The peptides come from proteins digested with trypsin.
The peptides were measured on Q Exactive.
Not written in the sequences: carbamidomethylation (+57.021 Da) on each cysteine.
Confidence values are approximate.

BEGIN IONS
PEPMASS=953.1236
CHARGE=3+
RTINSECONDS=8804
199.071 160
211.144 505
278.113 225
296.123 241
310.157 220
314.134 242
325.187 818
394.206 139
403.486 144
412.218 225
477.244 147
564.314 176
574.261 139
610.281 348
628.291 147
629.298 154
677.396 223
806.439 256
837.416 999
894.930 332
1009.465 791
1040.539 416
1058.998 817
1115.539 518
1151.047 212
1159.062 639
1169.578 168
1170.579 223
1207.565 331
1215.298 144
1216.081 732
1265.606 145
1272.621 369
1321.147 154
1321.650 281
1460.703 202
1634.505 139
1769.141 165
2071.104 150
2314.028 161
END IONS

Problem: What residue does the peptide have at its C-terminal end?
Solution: R, arginine.

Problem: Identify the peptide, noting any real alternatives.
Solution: (ac)-SSPLNSLVNDDGRYQESFELFLER
Chance of being right: 0.99
Could also be: none close

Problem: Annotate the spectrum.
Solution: 199.071 b2-H2O, 211.144 internal PL, 296.123 b3-H2O, 314.134 b3, 325.187 internal PLN, 412.218 internal SPLN, 564.314 y4, 610.281 b6-H2O, 628.291 b6, 677.396 y5, 806.439 y6, 837.416 y13++, 894.930 y14++, 1009.465 y16++, 1040.539 y8, 1058.998 y17++, 1115.539 y18++, 1159.062 y19++, 1169.578 y9, 1170.579 y9 13C, 1207.565 y20-NH3++, 1216.081 y20++, 1272.621 y21++, 1321.147 y22++, 1321.650 y22++ 13C, 1460.703 y11

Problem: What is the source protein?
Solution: Histamine N-methyltransferase (hnmt, A0A671XNE4), residues 2 to 25.

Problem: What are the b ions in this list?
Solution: b3 and b6.

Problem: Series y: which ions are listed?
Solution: y4, y5, y6, y8, y9, y11, y13, y14, y16, y17, y18, y19, y20, y21 and y22.